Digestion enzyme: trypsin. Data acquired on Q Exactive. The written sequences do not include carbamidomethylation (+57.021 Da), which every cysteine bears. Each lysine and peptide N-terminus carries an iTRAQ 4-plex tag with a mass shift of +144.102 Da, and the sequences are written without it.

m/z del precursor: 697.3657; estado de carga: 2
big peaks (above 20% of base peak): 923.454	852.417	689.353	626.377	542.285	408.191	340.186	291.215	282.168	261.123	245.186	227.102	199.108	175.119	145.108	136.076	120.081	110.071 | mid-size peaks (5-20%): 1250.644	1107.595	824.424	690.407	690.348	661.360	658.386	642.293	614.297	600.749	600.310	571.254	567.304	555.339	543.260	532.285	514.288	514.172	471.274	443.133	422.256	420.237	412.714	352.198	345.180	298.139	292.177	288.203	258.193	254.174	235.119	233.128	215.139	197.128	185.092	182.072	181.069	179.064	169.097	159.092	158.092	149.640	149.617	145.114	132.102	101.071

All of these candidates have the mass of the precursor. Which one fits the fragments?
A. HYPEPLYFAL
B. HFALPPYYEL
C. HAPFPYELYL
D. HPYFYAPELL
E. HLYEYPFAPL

It is D, HPYFYAPELL.

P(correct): 0.99
Annotation: imm H 110.071, imm F 120.081, y1 132.102, imm Y 136.076, whole tag 145.108, y2 245.186, a1 254.174, b1 282.168, internal APE 298.139, internal PEL 340.186, internal PYF 408.191, a3 514.288, b3 542.285, internal PYFY 571.254, internal PYFYA 642.293, a4 661.360, b4 689.353, a5 824.424, b5 852.417, b6 923.454